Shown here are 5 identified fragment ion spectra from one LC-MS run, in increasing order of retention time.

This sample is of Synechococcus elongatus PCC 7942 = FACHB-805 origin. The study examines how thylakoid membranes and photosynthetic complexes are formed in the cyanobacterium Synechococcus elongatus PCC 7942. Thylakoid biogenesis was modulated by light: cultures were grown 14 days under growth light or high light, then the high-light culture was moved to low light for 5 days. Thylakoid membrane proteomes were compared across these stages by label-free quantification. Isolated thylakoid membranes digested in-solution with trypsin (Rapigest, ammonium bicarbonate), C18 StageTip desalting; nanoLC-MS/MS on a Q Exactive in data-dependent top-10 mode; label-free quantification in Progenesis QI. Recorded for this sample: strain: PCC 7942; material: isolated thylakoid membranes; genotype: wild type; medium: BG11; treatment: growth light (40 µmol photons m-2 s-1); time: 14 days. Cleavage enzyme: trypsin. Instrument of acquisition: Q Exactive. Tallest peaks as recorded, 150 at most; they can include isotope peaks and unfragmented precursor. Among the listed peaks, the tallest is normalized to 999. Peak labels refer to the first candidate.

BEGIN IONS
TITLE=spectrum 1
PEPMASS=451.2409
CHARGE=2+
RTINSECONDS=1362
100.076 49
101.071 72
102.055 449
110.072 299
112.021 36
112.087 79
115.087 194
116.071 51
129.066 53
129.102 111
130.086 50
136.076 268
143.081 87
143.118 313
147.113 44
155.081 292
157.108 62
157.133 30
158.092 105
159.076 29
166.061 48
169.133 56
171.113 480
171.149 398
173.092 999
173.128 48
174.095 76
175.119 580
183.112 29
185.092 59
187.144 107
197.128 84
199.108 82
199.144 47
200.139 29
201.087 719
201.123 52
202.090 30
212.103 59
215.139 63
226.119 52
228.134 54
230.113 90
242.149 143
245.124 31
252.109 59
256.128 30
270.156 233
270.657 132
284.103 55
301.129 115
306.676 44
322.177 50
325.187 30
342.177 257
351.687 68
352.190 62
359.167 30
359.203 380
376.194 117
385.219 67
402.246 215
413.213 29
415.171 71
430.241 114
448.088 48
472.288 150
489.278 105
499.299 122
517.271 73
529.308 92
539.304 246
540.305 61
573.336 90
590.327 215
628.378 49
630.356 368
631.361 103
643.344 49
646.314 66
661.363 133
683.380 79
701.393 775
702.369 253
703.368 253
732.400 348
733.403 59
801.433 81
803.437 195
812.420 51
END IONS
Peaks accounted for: y1 175.119, y3 359.203, y4 472.288, y5 573.336, y6 630.356, y7 701.393, b2 201.087, y1-18 157.108, y1-17 158.092, y2-17 245.124, y3-17 342.177, y4-17^2 228.134, y6-18^2 306.676, y7-18 683.380, y8-18 812.420, a2 173.092, int AGT-18 212.103, int AGT 230.113, imm E 102.055, imm R-17 112.087, a2+i 174.095, b2+i 202.090, y6+i 631.361
What it could be:
- AEAGTLPSR (confidence 99%)
Modified residues: none | Calculated monoisotopic mass: 900.4665 Da | Bond coverage: 6 of 8

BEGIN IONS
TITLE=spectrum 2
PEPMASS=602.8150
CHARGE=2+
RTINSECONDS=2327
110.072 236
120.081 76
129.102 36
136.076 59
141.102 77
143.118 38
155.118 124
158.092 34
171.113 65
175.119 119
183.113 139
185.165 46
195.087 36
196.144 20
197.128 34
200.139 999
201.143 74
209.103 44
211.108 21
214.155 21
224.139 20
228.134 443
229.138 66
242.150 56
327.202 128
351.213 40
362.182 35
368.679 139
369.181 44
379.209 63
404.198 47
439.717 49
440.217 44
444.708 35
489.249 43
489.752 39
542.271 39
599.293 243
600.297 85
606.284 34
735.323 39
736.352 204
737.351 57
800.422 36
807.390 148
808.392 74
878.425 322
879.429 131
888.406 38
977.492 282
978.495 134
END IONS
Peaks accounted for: y1 175.119, y3 379.209, y4 542.271, y5 599.293, y6 736.352, y6^2 368.679, y7 807.390, y7^2 404.198, y8 878.425, y8^2 439.717, y9 977.492, y9^2 489.249, b2 228.134, b3 327.202, y1-17 158.092, y3-17 362.182, b2-17 211.108, a2 200.139, int VA-28 143.118, int VA 171.113, int HG 195.087, int AH 209.103, int VAA 242.150, imm H 110.072, imm F 120.081, imm Y 136.076, a2+i 201.143, b2+i 229.138, y6^2+i 369.181, y8^2+i 440.217, y9^2+i 489.752, y5+i 600.297, y6+i 737.351, y7+i 808.392, y8+i 879.429, y9+i 978.495
What it could be:
- NIVAAHGYFGR (confidence 99%)
Modified residues: none | Calculated monoisotopic mass: 1203.6149 Da | Bond coverage: 8 of 10

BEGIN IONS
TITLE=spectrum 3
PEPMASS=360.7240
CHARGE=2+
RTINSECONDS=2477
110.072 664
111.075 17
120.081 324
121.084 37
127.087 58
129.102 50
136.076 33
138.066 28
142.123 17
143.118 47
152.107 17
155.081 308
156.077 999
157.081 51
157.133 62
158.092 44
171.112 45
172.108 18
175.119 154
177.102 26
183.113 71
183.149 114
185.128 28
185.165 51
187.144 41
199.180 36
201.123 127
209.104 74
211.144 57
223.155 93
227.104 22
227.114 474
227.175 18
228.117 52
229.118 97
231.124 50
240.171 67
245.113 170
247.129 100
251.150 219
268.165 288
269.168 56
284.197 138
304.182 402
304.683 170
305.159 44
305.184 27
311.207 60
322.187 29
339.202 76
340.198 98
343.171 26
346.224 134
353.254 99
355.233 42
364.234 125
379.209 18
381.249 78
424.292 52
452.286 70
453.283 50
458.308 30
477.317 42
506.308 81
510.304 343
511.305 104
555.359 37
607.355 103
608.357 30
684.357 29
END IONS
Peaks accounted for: y1 156.077, y2 227.114, y3 340.198, y4 453.283, y5 510.304, y6 607.355, y6^2 304.182, b2 211.144, b3 268.165, b4 381.249, y1-18 138.066, y2-18 209.104, y3-18 322.187, a2 183.149, a3 240.171, a4 353.254, int PG-28 127.087, int GL-28 143.118, int PG 155.081, int IA-28 157.133, int GL 171.112, int IA 185.128, int LI-28 199.180, int LI 227.175, int GLI 284.197, int GLIA 355.233, int PGLIA 452.286, imm H 110.072, imm H+i 111.075, y1+i 157.081, y2+i 228.117, b3+i 269.168, y6^2+i 304.683, y6^2+2i 305.184, y5+i 511.305, y6+i 608.357
What it could be:
- LPGLIAH (confidence 99%)
Modified residues: none | Calculated monoisotopic mass: 719.4330 Da | Bond coverage: 6 of 6

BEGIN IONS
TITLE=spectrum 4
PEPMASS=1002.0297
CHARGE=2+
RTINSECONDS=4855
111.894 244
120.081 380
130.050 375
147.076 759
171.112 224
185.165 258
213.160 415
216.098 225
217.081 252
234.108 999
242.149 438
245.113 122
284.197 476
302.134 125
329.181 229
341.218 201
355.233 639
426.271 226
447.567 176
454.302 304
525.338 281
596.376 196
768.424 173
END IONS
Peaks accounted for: y1 147.076, y2 234.108, b2 213.160, b3 284.197, b4 355.233, b5 454.302, b6 525.338, b7 596.376, b9 768.424, y1-17 130.050, y2-18 216.098, y2-17 217.081, y3-18 329.181, a2 185.165, int VA 171.112, int VAA 242.149, int SDV 302.134, int VAAV 341.218, imm F 120.081
What it could be:
- IVAAVAADGLASDVFGAAGLSQ (confidence 90%)
Modified residues: none | Calculated monoisotopic mass: 2002.0371 Da | Bond coverage: 9 of 21

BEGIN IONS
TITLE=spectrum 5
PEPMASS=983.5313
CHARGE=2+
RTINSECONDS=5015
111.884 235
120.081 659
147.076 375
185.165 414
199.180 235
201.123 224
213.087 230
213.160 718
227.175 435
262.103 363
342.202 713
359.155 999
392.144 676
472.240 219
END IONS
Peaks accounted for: y1 147.076, y2 262.103, y3 359.155, y4 472.240, b2 213.160, b3 342.202, a2 185.165, int LL-28 199.180, int VT 201.123, int PD 213.087, int LL 227.175
What it could be:
- VIEVPVTPSQLLAM(ox)LPDQ (confidence 85%)
Modified residues: oxidation on M14 | Calculated monoisotopic mass: 1965.0493 Da | Bond coverage: 6 of 17